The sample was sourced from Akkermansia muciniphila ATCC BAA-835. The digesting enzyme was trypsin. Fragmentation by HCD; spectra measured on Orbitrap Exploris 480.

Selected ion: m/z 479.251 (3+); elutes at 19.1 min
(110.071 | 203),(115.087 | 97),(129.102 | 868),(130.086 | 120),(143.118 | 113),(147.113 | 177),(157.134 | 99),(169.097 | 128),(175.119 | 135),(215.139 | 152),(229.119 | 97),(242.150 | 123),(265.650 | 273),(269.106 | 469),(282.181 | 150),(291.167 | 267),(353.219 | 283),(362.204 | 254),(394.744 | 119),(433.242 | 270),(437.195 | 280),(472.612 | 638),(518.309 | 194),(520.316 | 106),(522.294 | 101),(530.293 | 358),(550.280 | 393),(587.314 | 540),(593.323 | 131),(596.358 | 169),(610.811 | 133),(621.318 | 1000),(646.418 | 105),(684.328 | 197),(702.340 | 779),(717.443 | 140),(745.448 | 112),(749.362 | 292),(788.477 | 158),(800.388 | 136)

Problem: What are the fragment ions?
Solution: y1 (147.113) | y3 (291.167) | y4 (362.204) | y5 (433.242) | y6 (530.293) | y6(2+) (265.650) | y7 (587.314) | y8 (702.340) | b2 (269.106) | b4 (437.195) | b5 (550.280) | b6 (621.318) | y1-H2O (129.102) | y1-NH3 (130.086) | y8-H2O (684.328) | a6 (593.323) | internal PA (169.097) | internal ID (229.119) | internal PAI (282.181) | internal PAIA (353.219) | Imm-H (110.071)

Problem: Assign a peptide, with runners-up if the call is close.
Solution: MHPAIAIDGPAASGK - 0.99
Probably mixed in: GLAAKFPVR/2 at m/z 479.80, with y1 (175.119) | b3 (242.150) | y4 (518.309) | y6 (717.443) | y7 (788.477)